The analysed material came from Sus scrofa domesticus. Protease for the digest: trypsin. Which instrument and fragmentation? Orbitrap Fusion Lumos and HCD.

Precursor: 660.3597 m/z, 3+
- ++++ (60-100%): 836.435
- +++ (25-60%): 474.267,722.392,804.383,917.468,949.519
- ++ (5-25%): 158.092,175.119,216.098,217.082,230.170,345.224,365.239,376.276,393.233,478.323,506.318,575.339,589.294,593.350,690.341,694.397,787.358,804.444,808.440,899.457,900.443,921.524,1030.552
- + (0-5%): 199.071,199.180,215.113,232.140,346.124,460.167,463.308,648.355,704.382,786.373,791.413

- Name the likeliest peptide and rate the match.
  (tmt)-YISENLIINTDELGR (99%)

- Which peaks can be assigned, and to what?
  836.435 = b5; 722.392 = b4; 917.468 = y8; 804.383 = y7; 949.519 = b6; 474.267 = y4; 230.170 = intact tag; 506.318 = b2; 393.233 = b1; 593.350 = b3; 808.440 = a5; 345.224 = y3; 175.119 = y1; 690.341 = y6; 921.524 = a6; 787.358 = y7-NH3; 1030.552 = y9; 694.397 = a4; 575.339 = b3-H2O; 589.294 = y5; 900.443 = y8-NH3; 217.082 = int SE; 365.239 = a1; 216.098 = int NT; 899.457 = y8-H2O; 158.092 = y1-NH3; 478.323 = a2; 215.113 = y2-NH3; 704.382 = b4-H2O; 232.140 = y2; 460.167 = int NTDE; 786.373 = y7-H2O; 346.124 = int TDE; 199.071 = int SE-H2O

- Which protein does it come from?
  T-complex protein 1 subunit alpha (A0A8D1D132), residues 134 to 148 (not unique: other genes encoding it, 10).